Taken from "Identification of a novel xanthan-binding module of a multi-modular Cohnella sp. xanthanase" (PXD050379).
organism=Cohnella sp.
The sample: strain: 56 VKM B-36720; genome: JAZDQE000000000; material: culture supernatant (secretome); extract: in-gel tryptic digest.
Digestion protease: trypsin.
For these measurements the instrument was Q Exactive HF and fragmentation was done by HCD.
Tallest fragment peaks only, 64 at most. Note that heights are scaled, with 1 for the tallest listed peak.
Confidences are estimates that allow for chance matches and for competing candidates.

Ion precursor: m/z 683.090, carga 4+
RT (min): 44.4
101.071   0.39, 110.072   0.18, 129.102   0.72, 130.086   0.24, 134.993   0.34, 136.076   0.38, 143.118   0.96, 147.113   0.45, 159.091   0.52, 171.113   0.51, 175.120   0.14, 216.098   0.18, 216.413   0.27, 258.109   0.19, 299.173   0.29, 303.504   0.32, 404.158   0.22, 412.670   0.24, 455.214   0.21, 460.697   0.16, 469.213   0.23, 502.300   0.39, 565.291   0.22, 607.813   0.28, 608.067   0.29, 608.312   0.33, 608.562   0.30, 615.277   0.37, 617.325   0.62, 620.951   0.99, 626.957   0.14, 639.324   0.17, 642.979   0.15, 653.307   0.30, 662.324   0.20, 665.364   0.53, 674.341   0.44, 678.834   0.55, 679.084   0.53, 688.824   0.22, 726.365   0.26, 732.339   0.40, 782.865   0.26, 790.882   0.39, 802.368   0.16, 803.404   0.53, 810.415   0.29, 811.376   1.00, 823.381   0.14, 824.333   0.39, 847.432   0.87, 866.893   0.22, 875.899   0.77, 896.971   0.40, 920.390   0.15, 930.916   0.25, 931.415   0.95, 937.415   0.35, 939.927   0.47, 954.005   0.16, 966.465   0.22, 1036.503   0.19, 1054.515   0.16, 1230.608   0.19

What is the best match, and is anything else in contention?
WDHEQQLVLEKNDKYWDAANVK (very strong, 99%)

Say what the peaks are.
mz,ion
147.113,y1
502.300,y5
617.325,y6
803.404,y7
966.465,y8
662.324,y11²⁺
726.365,y12²⁺
790.882,y13²⁺
847.432,y14²⁺
565.291,y14³⁺
896.971,y15²⁺
607.813,y20⁴⁺
824.333,b6
412.670,b6²⁺
937.415,b7
469.213,b7²⁺
642.979,b15³⁺
129.102,y1-H2O
130.086,y1-NH3
653.307,y11-H2O²⁺
404.158,b6-NH3²⁺
920.390,b7-NH3
460.697,b7-NH3²⁺
678.834,precursor-NH3⁴⁺
258.109,DAA internal
101.071,immonium Q
110.072,immonium H
136.076,immonium Y
159.091,immonium W
608.067,y20⁴⁺+i
679.084,precursor-NH3⁴⁺+i